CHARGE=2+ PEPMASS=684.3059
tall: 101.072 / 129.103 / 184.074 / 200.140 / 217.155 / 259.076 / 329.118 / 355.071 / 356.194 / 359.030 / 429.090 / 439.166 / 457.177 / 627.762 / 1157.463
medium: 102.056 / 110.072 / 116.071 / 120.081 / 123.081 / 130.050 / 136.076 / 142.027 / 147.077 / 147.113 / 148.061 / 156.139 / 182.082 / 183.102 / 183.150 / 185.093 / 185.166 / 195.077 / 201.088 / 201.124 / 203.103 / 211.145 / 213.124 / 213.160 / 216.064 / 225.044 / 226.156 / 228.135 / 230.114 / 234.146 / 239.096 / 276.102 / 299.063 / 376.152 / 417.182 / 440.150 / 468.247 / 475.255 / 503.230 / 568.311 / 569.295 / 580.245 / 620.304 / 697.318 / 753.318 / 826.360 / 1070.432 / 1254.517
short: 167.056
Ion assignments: 102.056 [Imm-E], 129.103 [y1-H2O], 136.076 [Imm-Y], 147.113 [y1], 183.150 [a2], 211.145 [b2], 234.146 [y2], 627.762 [y11 2+], 697.318 [y6], 826.360 [y7], 1070.432 [y9], 1157.463 [y10], 1254.517 [y11]
ID: LPSDEEGENYSK
Match confidence: 99%
Mods: none; Calculated mass: 1366.5889 Da; Precursor mass error: +6.1 ppm; Intensity explained: 23%; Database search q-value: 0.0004; Protein: Proenkephalin-A (Penk, P22005); Residues: 242-253; Organism: Mus musculus; Order not fixed by the main ion series: D4-E5, G7-Y10

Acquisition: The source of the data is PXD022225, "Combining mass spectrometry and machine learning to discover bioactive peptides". organism=Mus musculus. The sample: material: brain; strain: C57BL/KS; genotype: Lepr db/+; health: lean control; time: age 15 weeks. The samples were not digested with a protease. Fragmented using HCD.